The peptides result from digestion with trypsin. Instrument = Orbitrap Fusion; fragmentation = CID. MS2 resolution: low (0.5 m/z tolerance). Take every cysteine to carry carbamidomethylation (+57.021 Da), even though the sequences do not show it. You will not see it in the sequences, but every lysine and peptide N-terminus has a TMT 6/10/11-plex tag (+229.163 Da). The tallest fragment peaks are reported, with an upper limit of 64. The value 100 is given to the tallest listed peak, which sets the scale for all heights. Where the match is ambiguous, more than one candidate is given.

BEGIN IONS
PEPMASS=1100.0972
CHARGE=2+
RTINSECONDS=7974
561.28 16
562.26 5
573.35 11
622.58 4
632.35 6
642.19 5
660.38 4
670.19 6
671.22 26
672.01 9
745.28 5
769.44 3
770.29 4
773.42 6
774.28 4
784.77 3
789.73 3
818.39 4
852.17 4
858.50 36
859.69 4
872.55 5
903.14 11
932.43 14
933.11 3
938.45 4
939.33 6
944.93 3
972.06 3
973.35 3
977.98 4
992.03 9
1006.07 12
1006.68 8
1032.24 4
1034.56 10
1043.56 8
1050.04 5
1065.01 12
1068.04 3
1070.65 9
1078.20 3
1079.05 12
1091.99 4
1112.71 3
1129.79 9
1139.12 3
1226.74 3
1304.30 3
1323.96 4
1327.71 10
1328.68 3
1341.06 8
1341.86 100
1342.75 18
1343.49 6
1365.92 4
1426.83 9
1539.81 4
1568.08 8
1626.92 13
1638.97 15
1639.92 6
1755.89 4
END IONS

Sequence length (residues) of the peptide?
It has 18 residues.

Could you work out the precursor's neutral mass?
The value is 2198.180 Da, the product of (m/z − 1.00728) and 2.

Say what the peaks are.
561.28 (y5); 632.35 (y6); 858.50 (y8); 1070.65 (y10); 1327.71 (y12); 1426.83 (y13); 1539.81 (y14); 1626.92 (y15); 1755.89 (y16); 573.35 (b3); 660.38 (b4); 773.42 (b5); 872.55 (b6); 1129.79 (b8); 1341.86 (b10); 1638.97 (b13); 1006.07 (b16++); 1034.56 (b17++); 1112.71 (b8-NH3); 1323.96 (b10-H2O); 562.26 (y5 isotope); 774.28 (b5 isotope); 859.69 (y8 isotope); 1328.68 (y12 isotope); 1342.75 (b10 isotope); 1639.92 (b13 isotope)

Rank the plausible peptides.
TIESIVTRPDPEAPQFGL
Confidence in the match: 99%